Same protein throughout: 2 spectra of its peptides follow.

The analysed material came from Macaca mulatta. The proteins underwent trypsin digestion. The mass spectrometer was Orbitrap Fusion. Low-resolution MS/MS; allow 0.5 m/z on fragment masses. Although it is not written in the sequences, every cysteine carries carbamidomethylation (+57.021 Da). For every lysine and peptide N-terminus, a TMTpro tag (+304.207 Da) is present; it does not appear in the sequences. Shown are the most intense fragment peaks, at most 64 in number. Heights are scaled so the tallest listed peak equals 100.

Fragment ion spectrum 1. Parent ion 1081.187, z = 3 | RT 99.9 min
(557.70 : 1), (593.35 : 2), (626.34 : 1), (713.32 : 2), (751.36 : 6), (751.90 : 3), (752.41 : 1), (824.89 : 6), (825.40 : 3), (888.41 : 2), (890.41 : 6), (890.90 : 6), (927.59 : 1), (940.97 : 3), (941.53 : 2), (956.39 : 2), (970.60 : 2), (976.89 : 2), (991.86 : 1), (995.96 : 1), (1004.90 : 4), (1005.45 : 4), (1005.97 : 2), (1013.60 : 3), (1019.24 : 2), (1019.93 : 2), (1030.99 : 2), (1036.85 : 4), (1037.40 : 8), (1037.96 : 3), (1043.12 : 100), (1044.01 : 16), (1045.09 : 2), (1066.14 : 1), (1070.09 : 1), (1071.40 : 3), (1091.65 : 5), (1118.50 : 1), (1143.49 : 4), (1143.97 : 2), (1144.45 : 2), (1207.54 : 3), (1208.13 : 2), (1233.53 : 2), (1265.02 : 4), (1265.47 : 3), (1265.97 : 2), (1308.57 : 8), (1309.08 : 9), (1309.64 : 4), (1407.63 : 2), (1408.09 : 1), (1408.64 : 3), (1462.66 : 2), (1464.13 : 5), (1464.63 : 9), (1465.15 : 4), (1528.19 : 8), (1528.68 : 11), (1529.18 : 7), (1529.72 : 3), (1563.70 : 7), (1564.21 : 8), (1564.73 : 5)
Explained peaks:
713.32 y7
751.36 b11++
824.89 b12++
888.41 b5
890.41 b13++
940.97 b14++
1004.90 b15++
1043.12 b25+++
1143.49 b17++
1207.54 b18++
1265.02 b19++
1309.08 b20++
1407.63 b22++
1462.66 y13
1464.63 b23++
1528.68 b24++
1564.21 b25++
Potential peptides:
#1 FHLGEPEASTQFMTQNYQDSPTLQAP (99%)

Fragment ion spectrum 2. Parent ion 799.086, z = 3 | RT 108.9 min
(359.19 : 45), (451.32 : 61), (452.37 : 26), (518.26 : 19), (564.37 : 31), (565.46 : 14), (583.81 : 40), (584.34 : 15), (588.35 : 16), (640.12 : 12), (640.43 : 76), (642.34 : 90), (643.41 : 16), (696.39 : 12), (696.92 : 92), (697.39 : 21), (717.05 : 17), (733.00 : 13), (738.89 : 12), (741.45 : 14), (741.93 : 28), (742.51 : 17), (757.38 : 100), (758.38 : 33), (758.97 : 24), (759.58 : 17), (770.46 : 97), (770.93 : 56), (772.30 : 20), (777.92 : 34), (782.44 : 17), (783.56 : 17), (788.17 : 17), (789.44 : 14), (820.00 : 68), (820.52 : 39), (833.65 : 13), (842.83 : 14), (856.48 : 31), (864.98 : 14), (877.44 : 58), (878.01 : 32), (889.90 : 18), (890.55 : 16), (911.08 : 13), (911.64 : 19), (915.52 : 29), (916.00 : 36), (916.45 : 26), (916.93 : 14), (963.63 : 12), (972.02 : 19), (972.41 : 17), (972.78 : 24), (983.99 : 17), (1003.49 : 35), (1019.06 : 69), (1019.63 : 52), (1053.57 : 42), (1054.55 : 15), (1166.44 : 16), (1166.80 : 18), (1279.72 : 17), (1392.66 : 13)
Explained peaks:
359.19 y3
640.43 b10++
642.34 y6
696.92 b11++
757.38 y7
758.38 y7 M+1
770.46 b12++
789.44 b6
820.00 b13++
856.48 y8
877.44 b14++
890.55 b7
983.99 b16++
1003.49 y9
1019.06 b17++
1053.57 b8
1054.55 b8 M+1
1166.80 b9
1279.72 b10
Potential peptides:
#1 GAVEGATYILLM[Oxidation]VDPDAPSR (99%)

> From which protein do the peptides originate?
Phosphatidylethanolamine binding protein 4 (PEBP4, F6S0N0).

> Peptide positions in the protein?
GAVEGATYILLMVDPDAPSR (83-102), FHLGEPEASTQFMTQNYQDSPTLQAP (184-209).

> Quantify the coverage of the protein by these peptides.
The peptides cover 46 of the 223 residues, i.e. 21%.